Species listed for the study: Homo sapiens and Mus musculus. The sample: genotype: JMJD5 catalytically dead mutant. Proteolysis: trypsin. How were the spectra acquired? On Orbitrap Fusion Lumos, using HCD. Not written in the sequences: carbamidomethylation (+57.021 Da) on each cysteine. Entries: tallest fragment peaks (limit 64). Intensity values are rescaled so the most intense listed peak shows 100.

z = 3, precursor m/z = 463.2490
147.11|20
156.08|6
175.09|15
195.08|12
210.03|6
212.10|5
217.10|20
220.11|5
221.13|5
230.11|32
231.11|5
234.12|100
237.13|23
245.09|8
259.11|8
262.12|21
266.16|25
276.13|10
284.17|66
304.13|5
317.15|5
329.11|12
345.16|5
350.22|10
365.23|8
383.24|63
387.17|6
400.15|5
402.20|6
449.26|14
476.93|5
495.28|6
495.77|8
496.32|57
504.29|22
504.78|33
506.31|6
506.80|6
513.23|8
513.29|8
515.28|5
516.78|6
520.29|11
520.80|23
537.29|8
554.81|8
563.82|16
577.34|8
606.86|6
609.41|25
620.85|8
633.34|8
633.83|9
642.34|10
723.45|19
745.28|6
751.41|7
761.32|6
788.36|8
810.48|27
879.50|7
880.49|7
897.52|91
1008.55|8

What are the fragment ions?
y1	147.11
y2	284.17
y3	383.24
y4	496.32
y5	609.41
y6	723.45
y7	810.48
y8	897.52
y8(2+)	449.26
y9(2+)	513.29
y10(2+)	563.82
b2	262.12
y2-18	266.16
y3-18	365.23
y8-18	879.50
y8-17	880.49
y9-17	1008.55
y9-18(2+)	504.29
y9-17(2+)	504.78
y10-18(2+)	554.81
b2-17	245.09
b3-18	345.16
b7-18	761.32
a2	234.12
TQ-18 internal	212.10
TQ internal	230.11
VH internal	237.13
TQS internal	317.15
IVH internal	350.22
SSNL internal	402.20

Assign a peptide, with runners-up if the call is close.
NFTQSSNLIVHK (0.99)

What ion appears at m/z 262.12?
The peak at m/z 262.12 is the ion b2, which here means the first 2 residues (NF), charge 1+.